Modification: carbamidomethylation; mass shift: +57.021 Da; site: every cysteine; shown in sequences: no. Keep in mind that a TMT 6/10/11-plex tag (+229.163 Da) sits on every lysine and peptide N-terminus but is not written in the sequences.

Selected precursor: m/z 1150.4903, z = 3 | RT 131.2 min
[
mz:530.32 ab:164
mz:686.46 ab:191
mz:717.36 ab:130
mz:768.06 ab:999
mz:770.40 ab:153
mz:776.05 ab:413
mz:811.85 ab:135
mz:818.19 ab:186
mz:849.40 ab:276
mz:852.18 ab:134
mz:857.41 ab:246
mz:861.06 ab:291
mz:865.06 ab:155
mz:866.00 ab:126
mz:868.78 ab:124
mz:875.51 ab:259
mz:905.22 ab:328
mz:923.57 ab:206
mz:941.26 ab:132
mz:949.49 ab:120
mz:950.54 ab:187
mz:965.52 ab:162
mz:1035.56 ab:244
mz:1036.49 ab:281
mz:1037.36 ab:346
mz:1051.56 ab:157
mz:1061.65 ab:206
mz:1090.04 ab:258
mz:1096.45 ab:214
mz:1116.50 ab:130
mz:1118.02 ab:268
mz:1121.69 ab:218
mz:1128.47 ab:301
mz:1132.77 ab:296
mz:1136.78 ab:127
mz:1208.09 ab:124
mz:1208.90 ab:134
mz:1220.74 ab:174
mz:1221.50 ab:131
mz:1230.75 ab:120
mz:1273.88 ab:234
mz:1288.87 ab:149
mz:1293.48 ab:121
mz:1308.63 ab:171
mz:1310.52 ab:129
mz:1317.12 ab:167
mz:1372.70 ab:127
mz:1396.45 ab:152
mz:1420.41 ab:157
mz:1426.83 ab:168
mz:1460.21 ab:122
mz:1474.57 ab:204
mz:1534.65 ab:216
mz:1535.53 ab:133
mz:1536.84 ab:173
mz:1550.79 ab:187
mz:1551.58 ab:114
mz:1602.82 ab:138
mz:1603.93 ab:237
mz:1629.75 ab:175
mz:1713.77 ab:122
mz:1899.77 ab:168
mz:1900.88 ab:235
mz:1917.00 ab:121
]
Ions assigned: no assignments
Likeliest peptide: unidentified

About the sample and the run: The specimen is from Homo sapiens. Enzyme: trypsin. Peptides were fragmented with CID and the spectra were recorded on Orbitrap Fusion. Fragments were measured at unit resolution, so match them within 0.5 m/z.